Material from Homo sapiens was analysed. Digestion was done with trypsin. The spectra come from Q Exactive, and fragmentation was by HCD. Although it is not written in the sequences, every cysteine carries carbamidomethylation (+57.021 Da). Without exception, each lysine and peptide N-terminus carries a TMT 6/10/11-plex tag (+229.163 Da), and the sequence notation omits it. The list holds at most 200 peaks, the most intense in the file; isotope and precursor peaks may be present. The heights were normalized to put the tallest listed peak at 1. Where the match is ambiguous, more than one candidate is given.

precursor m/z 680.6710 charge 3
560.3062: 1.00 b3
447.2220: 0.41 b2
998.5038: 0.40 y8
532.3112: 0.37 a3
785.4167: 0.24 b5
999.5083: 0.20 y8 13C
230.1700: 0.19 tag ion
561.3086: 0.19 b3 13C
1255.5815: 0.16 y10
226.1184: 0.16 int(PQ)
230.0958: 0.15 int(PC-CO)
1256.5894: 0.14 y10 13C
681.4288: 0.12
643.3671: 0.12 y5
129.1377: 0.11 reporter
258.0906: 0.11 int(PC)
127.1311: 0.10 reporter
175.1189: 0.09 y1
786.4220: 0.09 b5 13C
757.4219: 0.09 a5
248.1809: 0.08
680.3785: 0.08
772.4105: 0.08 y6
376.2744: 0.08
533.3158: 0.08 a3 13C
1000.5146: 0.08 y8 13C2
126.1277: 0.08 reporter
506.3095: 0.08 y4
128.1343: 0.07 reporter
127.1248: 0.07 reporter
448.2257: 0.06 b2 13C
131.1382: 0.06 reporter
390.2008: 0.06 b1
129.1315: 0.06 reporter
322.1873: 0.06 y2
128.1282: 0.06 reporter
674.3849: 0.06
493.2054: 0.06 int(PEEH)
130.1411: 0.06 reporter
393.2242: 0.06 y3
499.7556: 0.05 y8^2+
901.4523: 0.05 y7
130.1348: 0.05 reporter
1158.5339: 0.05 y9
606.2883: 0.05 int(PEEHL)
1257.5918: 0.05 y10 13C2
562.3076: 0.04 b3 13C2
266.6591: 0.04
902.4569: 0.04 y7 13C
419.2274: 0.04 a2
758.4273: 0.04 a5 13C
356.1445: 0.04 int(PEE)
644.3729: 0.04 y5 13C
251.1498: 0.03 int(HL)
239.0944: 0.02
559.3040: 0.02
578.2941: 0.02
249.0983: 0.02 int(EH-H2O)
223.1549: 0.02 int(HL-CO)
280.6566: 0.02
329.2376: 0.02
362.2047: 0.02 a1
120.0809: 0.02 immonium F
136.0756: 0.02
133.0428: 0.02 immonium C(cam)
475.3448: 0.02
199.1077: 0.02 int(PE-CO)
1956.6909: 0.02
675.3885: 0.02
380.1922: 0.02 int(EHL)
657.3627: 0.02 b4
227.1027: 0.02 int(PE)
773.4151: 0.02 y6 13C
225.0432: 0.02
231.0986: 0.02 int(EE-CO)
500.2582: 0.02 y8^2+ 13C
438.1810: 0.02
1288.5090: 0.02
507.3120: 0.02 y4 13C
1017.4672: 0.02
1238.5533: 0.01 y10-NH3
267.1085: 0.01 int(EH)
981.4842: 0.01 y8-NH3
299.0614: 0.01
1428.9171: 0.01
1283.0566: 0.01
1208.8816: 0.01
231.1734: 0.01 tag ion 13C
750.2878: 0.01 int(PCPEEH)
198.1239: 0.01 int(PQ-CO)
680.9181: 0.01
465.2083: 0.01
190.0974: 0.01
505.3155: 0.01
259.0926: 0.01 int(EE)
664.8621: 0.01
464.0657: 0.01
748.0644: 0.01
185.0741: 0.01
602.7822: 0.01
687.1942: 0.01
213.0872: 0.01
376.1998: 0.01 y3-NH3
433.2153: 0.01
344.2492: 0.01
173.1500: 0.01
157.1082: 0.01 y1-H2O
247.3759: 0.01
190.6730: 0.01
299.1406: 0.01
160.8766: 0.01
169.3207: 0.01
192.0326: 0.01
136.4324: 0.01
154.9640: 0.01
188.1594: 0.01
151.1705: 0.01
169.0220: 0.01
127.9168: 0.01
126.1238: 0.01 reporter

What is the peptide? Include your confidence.
CGLPQPCPEEHLAFR [0.99]

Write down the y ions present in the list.
y1, y2, y3, y4, y5, y6, y7, y8, y9 and y10.

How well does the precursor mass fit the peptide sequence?
m/z calculated: 680.6713. Resulting error: -0.4 ppm.